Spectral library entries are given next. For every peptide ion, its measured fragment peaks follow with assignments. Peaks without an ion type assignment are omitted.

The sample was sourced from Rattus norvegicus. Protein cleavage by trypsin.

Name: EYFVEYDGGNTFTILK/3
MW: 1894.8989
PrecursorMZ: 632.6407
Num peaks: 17
136.076 100 immonium Y
147.113 34 y1
201.123 22 internal-VE-CO
219.149 43 internal-FV-CO
229.118 23 internal-VE
247.144 23 internal-FV
260.196 43 y2
265.118 88 a2
275.103 24 b2-H2O
293.112 50 b2
373.279 11 y3
422.171 32 b3-H2O
440.181 18 b3
474.328 32 y4
621.394 33 y5
722.443 26 y6
950.532 22 y9
Estimated probability: 0.99

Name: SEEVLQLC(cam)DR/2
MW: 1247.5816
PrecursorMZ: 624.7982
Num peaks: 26
101.071 3 immonium Q
102.055 6 immonium E
175.119 19 y1
189.087 39 a2
199.072 4 b2-H2O
201.123 9 internal-EV-CO
217.082 69 b2
229.118 8 internal-EV
242.150 6 internal-LQ
259.093 5 internal-EE
290.147 2 y2
328.114 6 b3-H2O
346.124 53 b3
417.199 6 a4
433.149 4 y3-NH3
445.192 11 b4
450.176 22 y3
546.234 5 y4-NH3
563.260 38 y4
673.310 9 y5-H2O
674.291 14 y5-NH3
691.319 56 y5
804.403 100 y6
903.471 36 y7
1014.505 6 y8-H2O
1032.513 28 y8
Estimated probability: 0.99